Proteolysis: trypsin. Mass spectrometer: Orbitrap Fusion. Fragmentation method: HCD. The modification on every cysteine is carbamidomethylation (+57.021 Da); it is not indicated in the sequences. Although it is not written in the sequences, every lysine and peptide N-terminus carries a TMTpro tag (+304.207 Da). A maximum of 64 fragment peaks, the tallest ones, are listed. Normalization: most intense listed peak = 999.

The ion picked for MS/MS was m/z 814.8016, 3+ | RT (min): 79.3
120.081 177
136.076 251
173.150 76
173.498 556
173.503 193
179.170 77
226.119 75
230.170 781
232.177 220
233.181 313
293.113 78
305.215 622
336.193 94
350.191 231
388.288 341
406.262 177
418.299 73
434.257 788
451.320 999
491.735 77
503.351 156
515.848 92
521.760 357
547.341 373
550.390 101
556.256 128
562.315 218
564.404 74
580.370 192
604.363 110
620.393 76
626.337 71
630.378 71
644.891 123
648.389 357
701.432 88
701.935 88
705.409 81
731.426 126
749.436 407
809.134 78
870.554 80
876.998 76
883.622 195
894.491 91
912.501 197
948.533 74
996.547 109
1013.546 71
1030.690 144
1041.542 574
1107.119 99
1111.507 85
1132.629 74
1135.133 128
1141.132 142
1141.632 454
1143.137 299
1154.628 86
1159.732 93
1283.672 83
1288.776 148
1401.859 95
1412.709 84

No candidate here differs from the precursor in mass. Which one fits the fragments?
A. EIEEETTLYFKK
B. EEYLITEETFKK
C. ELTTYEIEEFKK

The answer is C, ELTTYEIEEFKK. Matched b and y ion counts: 9 for A, 7 for B and 21 for C.

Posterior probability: 99%
Peak identities: 120.081 = immonium F; 136.076 = immonium Y; 293.113 = internal YE; 305.215 = cleaved tag; 406.262 = a1; 434.257 = b1; 451.320 = y1; 515.848 = y3^2; 547.341 = b2; 580.370 = y4^2; 620.393 = a3; 630.378 = b3-H2O; 644.891 = y5^2; 648.389 = b3; 701.432 = y6^2; 701.935 = y6^2 13C; 731.426 = b4-H2O; 749.436 = b4; 809.134 = precursor-NH3^3; 883.622 = y2; 894.491 = b5-H2O; 912.501 = b5; 948.533 = y10^2; 996.547 = b11^2; 1013.546 = a6; 1030.690 = y3; 1041.542 = b6; 1154.628 = b7; 1159.732 = y4; 1283.672 = b8; 1288.776 = y5; 1401.859 = y6; 1412.709 = b9